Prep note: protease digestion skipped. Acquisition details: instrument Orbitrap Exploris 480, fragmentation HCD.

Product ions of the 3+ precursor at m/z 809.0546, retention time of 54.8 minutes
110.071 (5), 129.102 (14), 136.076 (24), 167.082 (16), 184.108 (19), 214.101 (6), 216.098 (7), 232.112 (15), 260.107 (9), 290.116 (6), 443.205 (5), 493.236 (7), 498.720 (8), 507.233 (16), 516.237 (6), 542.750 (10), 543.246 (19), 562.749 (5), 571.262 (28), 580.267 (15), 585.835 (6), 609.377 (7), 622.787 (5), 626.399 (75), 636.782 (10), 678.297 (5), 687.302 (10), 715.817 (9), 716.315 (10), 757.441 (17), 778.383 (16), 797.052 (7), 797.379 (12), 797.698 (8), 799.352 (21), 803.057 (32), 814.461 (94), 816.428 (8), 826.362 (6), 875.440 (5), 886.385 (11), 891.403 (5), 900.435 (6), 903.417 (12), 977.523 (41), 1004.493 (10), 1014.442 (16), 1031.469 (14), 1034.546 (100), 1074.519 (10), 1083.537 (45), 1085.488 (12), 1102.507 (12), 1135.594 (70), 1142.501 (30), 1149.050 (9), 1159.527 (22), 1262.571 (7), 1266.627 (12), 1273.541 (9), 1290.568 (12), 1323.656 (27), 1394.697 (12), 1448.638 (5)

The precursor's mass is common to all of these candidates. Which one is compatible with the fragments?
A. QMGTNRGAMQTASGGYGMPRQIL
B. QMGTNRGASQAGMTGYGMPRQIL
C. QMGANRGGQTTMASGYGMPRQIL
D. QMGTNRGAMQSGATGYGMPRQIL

B fits best. Matches (b and y ions) = 10 for A, 21 for B, 11 for C and 12 for D.

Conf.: secure, 99%
Ions assigned: y9 (1034.546); y7 (814.461); y5 (626.399); y10 (1135.594); y21(2+) (1083.537); y8 (977.523); prec-H2O(3+) (803.057); b12-NH3 (1142.501); b12-H2O(2+) (571.262); y12 (1323.656); immonium Y (136.076); b12 (1159.527); b8-NH3 (799.352); b11-NH3(2+) (543.246); y6 (757.441); b10-NH3 (1014.442); b10-H2O(2+) (507.233); a2 (232.112); b12(2+) (580.267); b10 (1031.469); b13 (1290.568); b11-NH3 (1085.488); b9 (903.417); b11 (1102.507); y11 (1266.627); y13 (1394.697); b9-NH3 (886.385); y21-H2O(2+) (1074.519); y19(2+) (1004.493); b15-NH3(2+) (716.315); b11-H2O(2+) (542.750); b13-H2O(2+) (636.782); b14-H2O(2+) (687.302); b13-NH3 (1273.541); y22(2+) (1149.050); b2 (260.107); b15-H2O(2+) (715.817); internal-TN (216.098); a13 (1262.571); y5-NH3 (609.377); b10(2+) (516.237); internal-MGT (290.116); b9-H2O(2+) (443.205); b15 (1448.638)